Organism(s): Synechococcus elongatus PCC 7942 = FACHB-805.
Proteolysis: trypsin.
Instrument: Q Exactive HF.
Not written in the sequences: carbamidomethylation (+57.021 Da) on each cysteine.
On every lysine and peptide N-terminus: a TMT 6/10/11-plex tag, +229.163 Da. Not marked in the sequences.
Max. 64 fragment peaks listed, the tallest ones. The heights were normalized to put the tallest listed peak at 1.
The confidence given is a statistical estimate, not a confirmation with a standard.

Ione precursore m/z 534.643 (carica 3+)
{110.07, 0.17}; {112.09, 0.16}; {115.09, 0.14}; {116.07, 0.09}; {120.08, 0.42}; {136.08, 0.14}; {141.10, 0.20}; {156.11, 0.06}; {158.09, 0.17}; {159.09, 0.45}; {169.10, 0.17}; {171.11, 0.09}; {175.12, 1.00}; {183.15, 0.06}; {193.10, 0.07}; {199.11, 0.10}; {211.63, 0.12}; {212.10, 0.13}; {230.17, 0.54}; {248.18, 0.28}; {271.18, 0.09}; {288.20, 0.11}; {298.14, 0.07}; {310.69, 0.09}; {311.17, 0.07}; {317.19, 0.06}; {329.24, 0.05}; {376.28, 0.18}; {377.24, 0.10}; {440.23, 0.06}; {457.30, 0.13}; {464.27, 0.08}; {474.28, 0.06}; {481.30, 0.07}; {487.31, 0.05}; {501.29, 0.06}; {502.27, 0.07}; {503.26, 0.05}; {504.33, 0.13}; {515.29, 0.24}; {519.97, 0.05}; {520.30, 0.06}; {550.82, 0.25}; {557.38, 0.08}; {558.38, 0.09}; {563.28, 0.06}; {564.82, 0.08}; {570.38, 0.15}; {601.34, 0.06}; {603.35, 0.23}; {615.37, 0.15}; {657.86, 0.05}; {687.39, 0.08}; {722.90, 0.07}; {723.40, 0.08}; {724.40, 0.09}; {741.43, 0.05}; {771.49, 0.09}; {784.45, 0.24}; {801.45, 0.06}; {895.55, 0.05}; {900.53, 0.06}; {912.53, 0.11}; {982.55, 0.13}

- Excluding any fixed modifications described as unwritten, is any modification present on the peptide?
  Negative.

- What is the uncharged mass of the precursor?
  The neutral mass is 1600.907 Da, from (m/z − 1.00728) × 3.

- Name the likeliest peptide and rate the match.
  FSRPTPNVWLR
Certainty: 0.99

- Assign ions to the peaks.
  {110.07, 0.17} [?]; {112.09, 0.16} [R-NH3 immonium]; {115.09, 0.14} [?]; {116.07, 0.09} [?]; {120.08, 0.42} [F immonium]; {136.08, 0.14} [?]; {141.10, 0.20} [?]; {156.11, 0.06} [?]; {158.09, 0.17} [y1-NH3]; {159.09, 0.45} [W immonium]; {169.10, 0.17} [?]; {171.11, 0.09} [int PT-CO]; {175.12, 1.00} [y1]; {183.15, 0.06} [?]; {193.10, 0.07} [?]; {199.11, 0.10} [int PT]; {211.63, 0.12} [?]; {212.10, 0.13} [int PN]; {230.17, 0.54} [tag ion]; {248.18, 0.28} [?]; {271.18, 0.09} [y2-NH3]; {288.20, 0.11} [y2]; {298.14, 0.07} [?]; {310.69, 0.09} [b3^2]; {311.17, 0.07} [int PNV]; {317.19, 0.06} [?]; {329.24, 0.05} [?]; {376.28, 0.18} [?]; {377.24, 0.10} [b1]; {440.23, 0.06} [?]; {457.30, 0.13} [?]; {464.27, 0.08} [b2]; {474.28, 0.06} [y3]; {481.30, 0.07} [?]; {487.31, 0.05} [?]; {501.29, 0.06} [?]; {502.27, 0.07} [?]; {503.26, 0.05} [?]; {504.33, 0.13} [?]; {515.29, 0.24} [b7^2]; {519.97, 0.05} [?]; {520.30, 0.06} [?]; {550.82, 0.25} [?]; {557.38, 0.08} [?]; {558.38, 0.09} [?]; {563.28, 0.06} [?]; {564.82, 0.08} [b8^2]; {570.38, 0.15} [?]; {601.34, 0.06} [?]; {603.35, 0.23} [b3-NH3]; {615.37, 0.15} [?]; {657.86, 0.05} [b9^2]; {687.39, 0.08} [y5]; {722.90, 0.07} [?]; {723.40, 0.08} [?]; {724.40, 0.09} [?]; {741.43, 0.05} [?]; {771.49, 0.09} [?]; {784.45, 0.24} [y6]; {801.45, 0.06} [b5-NH3]; {895.55, 0.05} [?]; {900.53, 0.06} [?]; {912.53, 0.11} [?]; {982.55, 0.13} [y8]

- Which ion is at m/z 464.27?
  m/z 464.27 = b2; the first 2 residues (FS), charge 1+.

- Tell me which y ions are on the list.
  y1, y2, y3, y5, y6 and y8.

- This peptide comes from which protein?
  NAD(P)H-quinone oxidoreductase subunit O (ndhO, Q8GIT3), residues 54 to 64.